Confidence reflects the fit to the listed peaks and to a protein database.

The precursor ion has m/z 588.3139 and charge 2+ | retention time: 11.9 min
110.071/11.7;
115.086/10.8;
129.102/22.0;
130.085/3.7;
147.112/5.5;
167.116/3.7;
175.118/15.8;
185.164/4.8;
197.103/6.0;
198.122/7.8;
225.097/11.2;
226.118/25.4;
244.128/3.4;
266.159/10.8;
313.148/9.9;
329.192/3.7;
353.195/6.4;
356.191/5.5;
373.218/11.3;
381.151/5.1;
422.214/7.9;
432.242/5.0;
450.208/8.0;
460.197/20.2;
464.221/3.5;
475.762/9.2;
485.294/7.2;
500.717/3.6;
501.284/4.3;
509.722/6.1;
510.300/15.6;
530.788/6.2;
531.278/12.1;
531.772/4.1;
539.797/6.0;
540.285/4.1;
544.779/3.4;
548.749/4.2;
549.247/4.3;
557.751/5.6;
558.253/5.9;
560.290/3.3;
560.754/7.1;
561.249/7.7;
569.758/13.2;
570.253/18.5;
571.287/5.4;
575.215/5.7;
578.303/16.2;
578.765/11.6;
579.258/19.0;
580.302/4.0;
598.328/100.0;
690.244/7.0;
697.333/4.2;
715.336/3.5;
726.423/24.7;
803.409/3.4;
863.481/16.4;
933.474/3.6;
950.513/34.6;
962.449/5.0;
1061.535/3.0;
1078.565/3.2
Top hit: PQSHKPQPTR
How sure: very strong, 99%
Other possibilities: -
Mass error: -6.3 ppm
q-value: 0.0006
Protein: La-related protein 1 (LARP1, Q6PKG0)
Residues: 189-198
Observed mass: 1174.613 Da
Specificity: one end was not made by the enzyme
Residues the ladder does not order: P6-Q7, P8-T9
Fragment matches: 110.071: imm. H | 175.118: y1 | 197.103: internal-SH-CO | 198.122: a2 | 225.097: internal-SH | 226.118: b2 | 266.159: internal-HK | 313.148: b3 | 353.195: internal-SHK | 356.191: y3-NH3 | 373.218: y3 | 422.214: a4 | 432.242: y7++ | 450.208: b4 | 475.762: y8++ | 530.788: y9-H2O++ | 531.278: y9-NH3++ | 560.290: b5-H2O | 578.303: b5 | 598.328: y5 | 726.423: y6 | 803.409: b7 | 863.481: y7 | 950.513: y8 | 1061.535: y9-NH3 | 1078.565: y9

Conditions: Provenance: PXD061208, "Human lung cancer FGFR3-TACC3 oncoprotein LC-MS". This sample is of Homo sapiens origin. Conditions of this sample: strain: A549; material: cell lysate immunoprecipitate; extract: anti-FLAG immunoprecipitation. Digestion of the proteins employed trypsin. Peptides were fragmented with HCD and the spectra were recorded on Orbitrap Exploris 480.